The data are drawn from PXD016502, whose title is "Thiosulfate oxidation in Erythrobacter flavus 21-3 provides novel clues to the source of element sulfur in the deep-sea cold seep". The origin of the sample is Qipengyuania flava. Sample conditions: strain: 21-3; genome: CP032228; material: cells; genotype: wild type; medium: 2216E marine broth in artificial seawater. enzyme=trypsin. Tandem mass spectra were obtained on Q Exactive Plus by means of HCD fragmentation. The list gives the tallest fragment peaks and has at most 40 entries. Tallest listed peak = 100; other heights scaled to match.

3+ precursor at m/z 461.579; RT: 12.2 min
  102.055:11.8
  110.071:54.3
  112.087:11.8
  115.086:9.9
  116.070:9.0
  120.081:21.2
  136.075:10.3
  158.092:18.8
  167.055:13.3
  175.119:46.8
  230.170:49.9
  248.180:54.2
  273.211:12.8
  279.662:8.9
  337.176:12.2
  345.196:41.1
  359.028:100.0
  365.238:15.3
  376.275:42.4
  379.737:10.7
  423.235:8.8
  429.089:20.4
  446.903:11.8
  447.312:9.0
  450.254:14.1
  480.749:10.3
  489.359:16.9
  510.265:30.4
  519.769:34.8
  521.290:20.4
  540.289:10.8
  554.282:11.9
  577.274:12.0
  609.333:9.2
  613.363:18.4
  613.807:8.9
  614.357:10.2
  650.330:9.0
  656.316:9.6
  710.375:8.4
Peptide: [TMT6plex]-N[Deamidated]GRDTVSFTR - confident, 99%
Mods: a TMT 6/10/11-plex tag on the N-terminus and deamidation on N1 | Intensity explained: 40% | Backbone bonds with an ion: 8 of 9 | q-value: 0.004
Ions assigned: 112.087 [imm. R-NH3]; 120.081 [imm. F]; 158.092 [y1-NH3]; 175.119 [y1]; 230.170 [cleaved tag]; 279.662 [b3(2+)]; 337.176 [b4(2+)]; 345.196 [b1]; 423.235 [y3]; 480.749 [b7(2+)]; 510.265 [y4]; 519.769 [y9(2+)]; 554.282 [b8(2+)]; 609.333 [y5]; 656.316 [b4-NH3]; 710.375 [y6]